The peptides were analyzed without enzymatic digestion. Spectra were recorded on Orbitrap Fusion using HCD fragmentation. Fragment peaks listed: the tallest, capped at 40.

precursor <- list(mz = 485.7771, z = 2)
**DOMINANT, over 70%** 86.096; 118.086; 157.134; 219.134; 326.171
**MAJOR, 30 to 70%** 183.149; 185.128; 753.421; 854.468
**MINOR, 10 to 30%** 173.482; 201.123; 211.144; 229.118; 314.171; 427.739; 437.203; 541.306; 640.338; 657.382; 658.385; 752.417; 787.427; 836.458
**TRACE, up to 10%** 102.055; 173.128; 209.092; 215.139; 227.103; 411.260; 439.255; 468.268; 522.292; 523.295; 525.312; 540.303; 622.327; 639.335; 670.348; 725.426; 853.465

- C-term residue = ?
  Residue: valine (V).

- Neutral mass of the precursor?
  (m/z − 1.00728) × 2 = 969.540 Da.

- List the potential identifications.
  ALEPIDITV (99%)

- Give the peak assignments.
  118.086 y1 +V, 219.134 y2 +T, 657.382 y6, 185.128 b2 +AL, 314.171 b3 +E, 639.335 b6 +PID, 752.417 b7 +I, 853.465 b8 +T, 201.123 y2-H2O, 157.134 a2, 183.149 PI-CO internal, 209.092 EP-H2O internal, 211.144 PI internal, 215.139 IT internal, 227.103 EP internal, 229.118 ID internal, 326.171 PID internal, 439.255 PIDI internal, 540.303 PIDIT internal, 86.096 imm(L/I), 102.055 imm(E)